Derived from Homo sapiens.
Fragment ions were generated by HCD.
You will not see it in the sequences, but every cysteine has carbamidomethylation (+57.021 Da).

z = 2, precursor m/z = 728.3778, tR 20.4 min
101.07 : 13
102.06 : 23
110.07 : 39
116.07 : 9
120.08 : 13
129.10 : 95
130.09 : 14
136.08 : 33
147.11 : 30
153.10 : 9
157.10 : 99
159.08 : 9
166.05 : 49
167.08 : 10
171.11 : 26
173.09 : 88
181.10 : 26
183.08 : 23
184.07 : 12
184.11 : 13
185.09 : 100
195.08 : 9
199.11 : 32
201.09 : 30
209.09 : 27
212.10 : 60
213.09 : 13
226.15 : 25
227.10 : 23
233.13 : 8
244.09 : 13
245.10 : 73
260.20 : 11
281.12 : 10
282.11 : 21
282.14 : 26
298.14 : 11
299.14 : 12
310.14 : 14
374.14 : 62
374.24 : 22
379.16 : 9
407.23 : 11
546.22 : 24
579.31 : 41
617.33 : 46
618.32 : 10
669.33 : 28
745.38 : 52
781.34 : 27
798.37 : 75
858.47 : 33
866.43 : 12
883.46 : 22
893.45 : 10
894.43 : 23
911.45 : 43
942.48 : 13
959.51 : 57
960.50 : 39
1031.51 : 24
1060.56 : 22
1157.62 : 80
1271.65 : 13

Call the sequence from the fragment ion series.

The precursor m/z of 728.3778 at charge 2+ translates to a neutral mass of 1454.741 Da.

Start at 19.018 (water plus a proton) and follow the y series from the C-terminus:
y1 147.11: +128.09 = K
y2 260.20: +113.09 = L/I
y3 374.24: +114.04 = N
y5 617.33: +243.09 = possibly D + Q, or E + N, or G + W
y6 745.38: +128.05 = Q
y7 858.47: +113.09 = L/I
y8 959.51: +101.04 = T
y9 1060.56: +101.05 = T
y10 1157.62: +97.06 = P
y11 1271.65: +114.03 = N
Delta (MH+ - last y): 184.10 = possibly P + S

b series from the N-terminal end, starting value H+ (1.007):
b2 185.09: +184.08 = possibly P + S
b3 299.14: +114.05 = N

Partial sequence: [184.08]NPTTLQ[243.09]NLK. Leu and Ile weigh the same, so both are written L.

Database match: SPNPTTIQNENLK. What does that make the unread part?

SP accounts for the 184.08 gap (calc. 184.085).
NE accounts for the 243.09 gap (calc. 243.086).
Total: 1454.737 Da calculated, 1454.741 Da from the precursor.

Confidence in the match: 0.99
Fragment assignments: 101.07 = imm. Q; 102.06 = imm. E; 129.10 = y1-H2O+; 130.09 = y1-NH3+; 147.11 = y1+; 157.10 = a2+; 167.08 = b2-H2O+; 185.09 = b2+; 260.20 = y2+; 281.12 = b3-H2O+; 282.11 = b3-NH3+; 299.14 = b3+; 374.24 = y3+; 379.16 = b4-NH3+; 579.31 = y10++; 617.33 = y5+; 745.38 = y6+; 858.47 = y7+; 942.48 = y8-NH3+; 959.51 = y8+; 1060.56 = y9+; 1157.62 = y10+; 1271.65 = y11+